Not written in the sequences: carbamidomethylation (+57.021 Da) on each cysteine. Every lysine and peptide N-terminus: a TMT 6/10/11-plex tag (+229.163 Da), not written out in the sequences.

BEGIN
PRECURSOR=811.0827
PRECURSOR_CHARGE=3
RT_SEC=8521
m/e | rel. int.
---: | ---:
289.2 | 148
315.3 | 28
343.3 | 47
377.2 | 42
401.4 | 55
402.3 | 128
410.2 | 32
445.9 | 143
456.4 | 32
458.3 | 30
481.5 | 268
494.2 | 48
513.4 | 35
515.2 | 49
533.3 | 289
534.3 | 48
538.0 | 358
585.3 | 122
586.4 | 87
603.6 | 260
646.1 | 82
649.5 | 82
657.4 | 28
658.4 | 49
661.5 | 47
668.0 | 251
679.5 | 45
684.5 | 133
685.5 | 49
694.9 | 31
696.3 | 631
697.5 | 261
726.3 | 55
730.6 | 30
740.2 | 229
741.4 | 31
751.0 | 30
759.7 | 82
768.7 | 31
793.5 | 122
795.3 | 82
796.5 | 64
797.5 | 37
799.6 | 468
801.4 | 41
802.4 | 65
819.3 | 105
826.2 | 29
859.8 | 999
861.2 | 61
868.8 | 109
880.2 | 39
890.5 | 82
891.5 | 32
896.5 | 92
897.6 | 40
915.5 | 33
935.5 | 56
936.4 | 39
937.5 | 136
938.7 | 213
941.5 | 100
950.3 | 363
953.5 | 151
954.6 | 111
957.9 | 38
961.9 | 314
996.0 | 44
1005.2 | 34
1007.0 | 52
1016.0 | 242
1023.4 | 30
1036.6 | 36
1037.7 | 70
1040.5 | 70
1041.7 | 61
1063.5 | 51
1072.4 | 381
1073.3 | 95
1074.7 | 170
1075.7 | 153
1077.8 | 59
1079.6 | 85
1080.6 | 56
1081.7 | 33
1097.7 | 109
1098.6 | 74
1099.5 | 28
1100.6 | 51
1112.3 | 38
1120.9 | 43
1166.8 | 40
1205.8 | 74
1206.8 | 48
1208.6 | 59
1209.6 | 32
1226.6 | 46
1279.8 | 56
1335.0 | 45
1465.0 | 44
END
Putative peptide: FLGNSAAALMEGSGTVYMINR (99%)
Modifications: only the fixed ones; Mass error: +1.0 ppm; Cleavages seen: 15 of 20; From protein: Oxysterol-binding protein-related protein 8 (PAPYR_5827, A0ABQ8UJ28); Order not shown by the fragments: L2-N4, S5-A7, N20-R21
Annotation: {"y2 +NR": 289.2, "y3 +I": 402.3, "y4 +M": 533.3, "y6 +VY": 795.3, "y7 +T": 896.5, "y8 +G": 953.5, "y9 +S": 1040.5, "y10 +G": 1097.7, "y11 +E": 1226.6, "b1 +F": 377.2, "b4 +LGN": 661.5, "b7 +SAA": 890.5, "b8²⁺ +A": 481.5, "b9 +L": 1074.7, "b9²⁺": 538.0, "b10 +M": 1205.8, "b10²⁺": 603.6, "b11²⁺ +E": 668.0, "b13²⁺ +GS": 740.2, "b16²⁺ +GTV": 868.8, "b17²⁺ +Y": 950.3, "b18²⁺ +M": 1016.0, "b19²⁺ +I": 1072.4, "y8-H2O": 935.5, "y11-H2O": 1208.6, "b14-H2O²⁺": 759.7, "b16-H2O²⁺": 859.8, "y5 or b12²⁺": 696.3, "b15²⁺ or b6": 819.3, "y4 M+1": 534.3, "b7 M+1": 891.5, "y7 M+1": 897.6, "y8-H2O M+1": 936.4, "y8 M+1": 954.6, "y10 M+1": 1098.6, "b10 M+1": 1206.8}

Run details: Source organism: Paratrimastix pyriformis. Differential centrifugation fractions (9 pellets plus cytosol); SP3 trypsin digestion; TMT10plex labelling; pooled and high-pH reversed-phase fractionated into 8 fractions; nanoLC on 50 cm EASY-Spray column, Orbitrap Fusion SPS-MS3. Digestion: trypsin. Fragmentation: CID; instrument: Orbitrap Fusion. Fragment masses are of low resolution, good to about 0.5 m/z.